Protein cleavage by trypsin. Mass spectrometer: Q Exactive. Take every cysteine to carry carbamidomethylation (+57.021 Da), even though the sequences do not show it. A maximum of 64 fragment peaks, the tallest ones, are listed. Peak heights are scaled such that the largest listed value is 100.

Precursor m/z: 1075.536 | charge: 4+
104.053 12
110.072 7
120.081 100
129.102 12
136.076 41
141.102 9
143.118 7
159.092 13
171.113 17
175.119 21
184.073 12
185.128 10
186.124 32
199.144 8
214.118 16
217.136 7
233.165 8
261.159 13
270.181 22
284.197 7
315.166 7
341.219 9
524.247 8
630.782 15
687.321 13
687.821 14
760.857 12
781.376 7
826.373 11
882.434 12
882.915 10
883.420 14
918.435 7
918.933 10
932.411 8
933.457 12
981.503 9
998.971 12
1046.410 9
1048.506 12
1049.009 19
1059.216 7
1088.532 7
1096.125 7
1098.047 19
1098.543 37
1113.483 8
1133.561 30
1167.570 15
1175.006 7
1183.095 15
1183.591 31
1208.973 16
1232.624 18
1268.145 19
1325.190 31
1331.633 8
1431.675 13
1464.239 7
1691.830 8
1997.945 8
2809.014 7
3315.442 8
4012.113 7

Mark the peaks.
y1	175.119
y4	524.247
y6	781.376
y7	882.434
y8	981.503
y9	1167.570
y11	1431.675
y13	1691.830
y15++	933.457
y16++	998.971
y17++	1048.506
y18++	1098.047
y19++	1133.561
y20++	1183.095
y21++	1232.624
y22++	1268.145
b2	214.118
b3	315.166
b10	1113.483
b9-H2O	932.411
a2	186.124
AV-CO internal	143.118
AV internal	171.113
IA internal	185.128
VV internal	199.144
FL-CO internal	233.165
FL internal	261.159
AVV internal	270.181
IAV internal	284.197
AVVA internal	341.219
immonium M	104.053
immonium F	120.081
immonium Y	136.076
immonium W	159.092
y17++ M+1	1049.009
y18++ M+1	1098.543
y20++ M+1	1183.591

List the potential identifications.
NVTCTTTTAYFLFMIAVVAVVMSSFITYWVTKEAYDR [0.99]

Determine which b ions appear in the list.
b2, b3 and b10.

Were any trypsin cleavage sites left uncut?
1 found, after K32.